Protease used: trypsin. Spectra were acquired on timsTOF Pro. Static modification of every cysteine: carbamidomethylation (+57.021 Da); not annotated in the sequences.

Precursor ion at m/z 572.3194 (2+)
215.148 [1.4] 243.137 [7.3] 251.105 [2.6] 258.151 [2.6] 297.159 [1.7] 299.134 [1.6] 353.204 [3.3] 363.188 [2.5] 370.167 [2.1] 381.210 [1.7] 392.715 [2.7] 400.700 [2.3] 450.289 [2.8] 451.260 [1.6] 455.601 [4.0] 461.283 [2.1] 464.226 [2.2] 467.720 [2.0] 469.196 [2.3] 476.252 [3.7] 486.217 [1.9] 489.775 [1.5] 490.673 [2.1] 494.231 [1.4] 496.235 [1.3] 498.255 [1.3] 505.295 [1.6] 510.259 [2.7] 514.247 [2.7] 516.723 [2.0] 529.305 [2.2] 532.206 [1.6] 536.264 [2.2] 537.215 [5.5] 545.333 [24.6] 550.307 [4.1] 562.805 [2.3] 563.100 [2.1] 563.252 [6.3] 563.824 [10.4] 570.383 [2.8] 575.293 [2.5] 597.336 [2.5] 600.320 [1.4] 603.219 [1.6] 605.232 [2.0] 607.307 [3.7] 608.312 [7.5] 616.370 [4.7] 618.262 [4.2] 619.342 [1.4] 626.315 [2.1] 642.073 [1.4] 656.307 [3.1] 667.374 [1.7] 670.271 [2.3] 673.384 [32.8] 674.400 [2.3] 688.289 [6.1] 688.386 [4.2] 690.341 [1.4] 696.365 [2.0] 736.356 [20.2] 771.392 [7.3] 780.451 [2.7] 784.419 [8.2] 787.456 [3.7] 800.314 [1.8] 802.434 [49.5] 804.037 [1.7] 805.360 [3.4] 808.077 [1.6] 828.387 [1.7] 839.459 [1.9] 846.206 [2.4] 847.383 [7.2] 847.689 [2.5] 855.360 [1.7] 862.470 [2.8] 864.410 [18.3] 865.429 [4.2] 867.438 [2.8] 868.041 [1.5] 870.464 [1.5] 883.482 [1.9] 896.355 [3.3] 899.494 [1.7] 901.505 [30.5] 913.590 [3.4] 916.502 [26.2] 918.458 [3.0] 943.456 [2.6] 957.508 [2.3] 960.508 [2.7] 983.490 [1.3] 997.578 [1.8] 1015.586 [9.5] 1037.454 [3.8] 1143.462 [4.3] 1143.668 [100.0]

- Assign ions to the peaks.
  y5 (545.333), y6 (616.370), y7 (673.384), y8 (802.434), y9 (901.505), y9++ (451.260), b2 (243.137), b7 (696.365), y8-H2O (784.419), y8-H2O++ (392.715), y9-H2O (883.482), y10-NH3 (997.578), b5-H2O (510.259)

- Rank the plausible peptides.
  ELVEGAPSTLK
Match probability: 99%
Other candidates: none